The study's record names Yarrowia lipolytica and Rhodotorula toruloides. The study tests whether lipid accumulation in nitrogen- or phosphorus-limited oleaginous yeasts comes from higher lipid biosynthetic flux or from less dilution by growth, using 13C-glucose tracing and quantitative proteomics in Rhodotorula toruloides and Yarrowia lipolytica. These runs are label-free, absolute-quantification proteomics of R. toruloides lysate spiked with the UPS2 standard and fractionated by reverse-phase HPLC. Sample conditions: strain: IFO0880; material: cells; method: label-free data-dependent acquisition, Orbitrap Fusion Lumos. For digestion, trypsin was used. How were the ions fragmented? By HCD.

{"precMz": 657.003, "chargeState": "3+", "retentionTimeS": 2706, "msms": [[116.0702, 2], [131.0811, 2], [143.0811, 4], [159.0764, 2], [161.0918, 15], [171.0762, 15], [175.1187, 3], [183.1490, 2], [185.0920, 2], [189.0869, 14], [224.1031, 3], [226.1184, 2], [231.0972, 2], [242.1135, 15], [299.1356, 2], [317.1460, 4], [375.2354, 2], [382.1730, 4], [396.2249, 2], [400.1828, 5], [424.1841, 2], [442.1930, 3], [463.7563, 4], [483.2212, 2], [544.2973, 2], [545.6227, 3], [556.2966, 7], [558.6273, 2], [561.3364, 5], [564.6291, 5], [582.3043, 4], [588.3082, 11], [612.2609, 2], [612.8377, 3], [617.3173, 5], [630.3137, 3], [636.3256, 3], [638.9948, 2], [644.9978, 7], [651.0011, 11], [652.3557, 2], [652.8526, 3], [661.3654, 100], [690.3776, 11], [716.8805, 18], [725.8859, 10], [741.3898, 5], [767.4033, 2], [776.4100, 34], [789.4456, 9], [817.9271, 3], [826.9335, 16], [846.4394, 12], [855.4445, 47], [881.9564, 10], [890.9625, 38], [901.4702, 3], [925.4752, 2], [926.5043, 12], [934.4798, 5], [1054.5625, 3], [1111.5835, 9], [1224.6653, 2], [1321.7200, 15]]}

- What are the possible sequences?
  TSAGTTEPLGQHVESVVTR
Confidence: confident

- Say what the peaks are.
  y12(2+) 661.3654
y16(2+) 855.4445
y17(2+) 890.9625
y14(2+) 776.4100
y13-H2O(2+) 716.8805
y15(2+) 826.9335
y12 1321.7200
b2-H2O 171.0762
b3-H2O 242.1135
a2 161.0918
b2 189.0869
y16-H2O(2+) 846.4394
y8 926.5043
y6 690.3776
precursor-H2O(3+) 651.0011
y13(2+) 725.8859
y17-H2O(2+) 881.9564
y10 1111.5835
y7 789.4456
y10(2+) 556.2966
y5 561.3364
y18(2+) 934.4798
b5-H2O 400.1828
y8(2+) 463.7563
b4 317.1460
y9 1054.5625
y11(2+) 612.8377
y12-NH3(2+) 652.8526
y1 175.1187
y15-H2O(2+) 817.9271
y12-H2O(2+) 652.3557
y3 375.2354
b4-H2O 299.1356
y14-H2O(2+) 767.4033
int SA-CO 131.0811
int PLGQ 396.2249
y11 1224.6653
y18-H2O(2+) 925.4752
int SA 159.0764
int TE 231.0972

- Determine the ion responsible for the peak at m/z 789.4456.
  It is y7 at m/z 789.4456: the last 7 residues (VESVVTR), charge 1+.

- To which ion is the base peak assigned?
  The peak at m/z 661.3654 is assigned to y12(2+), which represents the last 12 residues (PLGQHVESVVTR), charge 2+.

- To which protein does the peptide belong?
  BY PROTMAP: gi|647401527|emb|CDR47830.1| RHTO0S15e02520g1_1 [Rhodosporidium toruloides] (FGENESH: predicted gene_7.430, A0A0K3CEP0, Rhodotorula toruloides), residues 6 to 24.